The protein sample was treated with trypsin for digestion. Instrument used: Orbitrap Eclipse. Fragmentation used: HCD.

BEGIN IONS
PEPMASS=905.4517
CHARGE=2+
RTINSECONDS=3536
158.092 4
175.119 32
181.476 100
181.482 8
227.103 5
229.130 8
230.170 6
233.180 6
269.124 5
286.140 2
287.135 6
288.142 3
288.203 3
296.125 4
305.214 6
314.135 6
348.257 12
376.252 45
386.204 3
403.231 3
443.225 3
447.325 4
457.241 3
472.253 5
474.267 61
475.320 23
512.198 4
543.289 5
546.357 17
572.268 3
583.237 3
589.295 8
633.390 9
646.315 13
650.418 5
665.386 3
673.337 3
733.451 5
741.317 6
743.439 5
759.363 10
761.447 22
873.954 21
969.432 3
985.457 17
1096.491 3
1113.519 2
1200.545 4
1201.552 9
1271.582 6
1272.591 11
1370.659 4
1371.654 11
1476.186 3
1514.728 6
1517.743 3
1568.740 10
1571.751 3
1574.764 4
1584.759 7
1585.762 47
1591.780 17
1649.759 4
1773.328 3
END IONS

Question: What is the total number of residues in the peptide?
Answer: The peptide has 14 residues.

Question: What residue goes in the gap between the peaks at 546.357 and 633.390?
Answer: A difference of 87.033 is observed; it matches serine (S), residue mass 87.032.

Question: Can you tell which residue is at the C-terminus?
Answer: Arginine, R.

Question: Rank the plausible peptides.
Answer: (+304.21)-AVASQPESM(+15.99)DAVER (confidence 0.99)

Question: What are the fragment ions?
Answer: 158.092: y1-NH3+, 175.119: y1+, 286.140: int DAV, 287.135: y2-NH3+, 296.125: int PES-H2O, 305.214: tag ion, 314.135: int PES, 348.257: a1+, 376.252: b1+, 386.204: y3-NH3+, 403.231: y3+, 447.325: a2+, 457.241: y4-NH3+, 474.267: y4+, 475.320: b2+, 546.357: b3+, 572.268: y5-NH3+, 589.295: y5+, 633.390: b4+, 733.451: a5+, 743.439: b5-H2O+, 759.363: y7-CH4SO+, 761.447: b5+, 985.457: y9-CH4SO+, 1113.519: y10-CH4SO+, 1200.545: y11-CH4SO+, 1271.582: y12-CH4SO+, 1370.659: y13-CH4SO+